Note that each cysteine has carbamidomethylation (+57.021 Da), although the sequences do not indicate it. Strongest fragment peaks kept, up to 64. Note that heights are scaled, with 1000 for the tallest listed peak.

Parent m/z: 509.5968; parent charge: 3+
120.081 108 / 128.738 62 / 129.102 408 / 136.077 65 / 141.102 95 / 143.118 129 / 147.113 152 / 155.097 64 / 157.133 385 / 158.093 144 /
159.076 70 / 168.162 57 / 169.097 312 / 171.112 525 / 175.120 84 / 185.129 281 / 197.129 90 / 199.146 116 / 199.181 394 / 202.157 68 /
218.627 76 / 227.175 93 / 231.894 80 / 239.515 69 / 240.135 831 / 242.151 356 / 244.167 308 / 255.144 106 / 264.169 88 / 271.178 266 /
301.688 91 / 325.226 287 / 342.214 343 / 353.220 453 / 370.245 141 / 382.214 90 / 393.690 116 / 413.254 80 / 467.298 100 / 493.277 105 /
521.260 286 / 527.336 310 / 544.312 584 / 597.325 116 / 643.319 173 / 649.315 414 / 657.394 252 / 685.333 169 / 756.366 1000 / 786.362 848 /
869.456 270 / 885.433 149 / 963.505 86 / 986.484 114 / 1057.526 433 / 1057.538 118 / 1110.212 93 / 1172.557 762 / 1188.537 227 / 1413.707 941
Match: LGALDATVHQSMAGR
Conf.: 99%
Modified residues: none | Precursor error: +1.0 ppm | Matched intensity: 36% | Bonds covered: 11 of 14 | Organism: Trichoplusia ni | Neutral mass: 1525.769 Da | Order taken from the database: S11-G14
Fragment ions: 1413.707 (y14), 786.362 (y7), 1172.557 (y11), 171.112 (b2), 1057.526 (y10), 649.315 (y6), 242.151 (b3), 521.260 (y5), 643.319 (y12 2+), 885.433 (y8), 158.093 (y1-NH3), 143.118 (a2), 393.690 (y7 2+), 986.484 (y9), 175.120 (y1)

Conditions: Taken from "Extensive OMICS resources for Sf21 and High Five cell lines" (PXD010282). The study's record names Spodoptera frugiperda and Trichoplusia ni. Experimental condition: strain: High Five; material: cells; extract: tryptic peptides, high pH reversed-phase prefractionated; method: MaxQuant Andromeda peak list, HCD FTMS. The proteins had been digested by trypsin. The peak lists were processed by MaxQuant, which moves fragments of known charge to their 1+ m/z.